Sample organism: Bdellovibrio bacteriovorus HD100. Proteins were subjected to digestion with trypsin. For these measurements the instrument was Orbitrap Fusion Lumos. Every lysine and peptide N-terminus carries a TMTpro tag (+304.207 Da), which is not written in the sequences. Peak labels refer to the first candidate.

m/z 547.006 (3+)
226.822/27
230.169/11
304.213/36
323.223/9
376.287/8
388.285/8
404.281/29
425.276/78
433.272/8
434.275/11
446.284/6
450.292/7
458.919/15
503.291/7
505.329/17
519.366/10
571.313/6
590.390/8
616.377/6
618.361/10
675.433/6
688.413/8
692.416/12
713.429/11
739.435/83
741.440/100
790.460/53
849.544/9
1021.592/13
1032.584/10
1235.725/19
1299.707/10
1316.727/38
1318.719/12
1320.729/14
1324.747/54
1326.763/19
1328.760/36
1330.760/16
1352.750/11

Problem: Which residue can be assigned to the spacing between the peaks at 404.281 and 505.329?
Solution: With a residue mass of 101.048, threonine (T) matches the gap of 101.048.

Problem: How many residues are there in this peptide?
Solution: Peptide length = 9 residues.

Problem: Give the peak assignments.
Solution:
y2^2 +KR	304.213
y4 +LE	849.544
y4^2	425.276
y6 +GD	1021.592
y8 +TL	1235.725
y8^2	618.361
b1 +V	404.281
b2 +T	505.329
b4 +LG	675.433
b5 +D	790.460
b7 +LE	1032.584
y2-NH3	590.390
a1	376.287

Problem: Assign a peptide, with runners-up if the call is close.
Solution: VTLGDLEKR (confidence 0.99)

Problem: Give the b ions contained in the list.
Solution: b1, b2, b4, b5 and b7.

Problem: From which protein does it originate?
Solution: Carbohydrate kinase, PfkB family (pfkB, Q6MPV6), residues 284 to 292.